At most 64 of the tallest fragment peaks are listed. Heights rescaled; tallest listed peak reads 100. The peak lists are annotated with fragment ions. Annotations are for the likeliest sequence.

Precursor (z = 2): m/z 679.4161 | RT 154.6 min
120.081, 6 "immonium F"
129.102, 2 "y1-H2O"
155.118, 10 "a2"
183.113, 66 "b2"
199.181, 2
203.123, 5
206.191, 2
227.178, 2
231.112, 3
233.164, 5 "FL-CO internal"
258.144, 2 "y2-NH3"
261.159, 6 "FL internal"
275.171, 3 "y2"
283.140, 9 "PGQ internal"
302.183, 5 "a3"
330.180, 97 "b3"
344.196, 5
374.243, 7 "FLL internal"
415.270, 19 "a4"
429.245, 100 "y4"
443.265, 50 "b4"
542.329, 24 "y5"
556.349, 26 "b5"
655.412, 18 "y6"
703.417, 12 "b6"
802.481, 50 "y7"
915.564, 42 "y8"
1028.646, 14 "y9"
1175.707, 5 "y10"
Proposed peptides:
1) [Delta:H(2)C(2)]-VGFLLFLLPGQK, strong, 90%
PTMs: an acetaldehyde adduct on the N-terminus
Precursor mass error: +0.5 ppm
Cleavages seen: 8 of 11
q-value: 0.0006
Observed mass: 1356.818 Da

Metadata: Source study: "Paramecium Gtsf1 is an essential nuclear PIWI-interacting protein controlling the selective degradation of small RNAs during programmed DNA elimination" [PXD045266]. Sample source (organism): Paramecium triaurelia. Sample conditions: strain: 51; material: whole cells; time: about 1.5 h before onset of autogamy; extract: anti-FLAG immunoprecipitation. Digest: trypsin. Instrument for these spectra: LTQ Orbitrap Elite.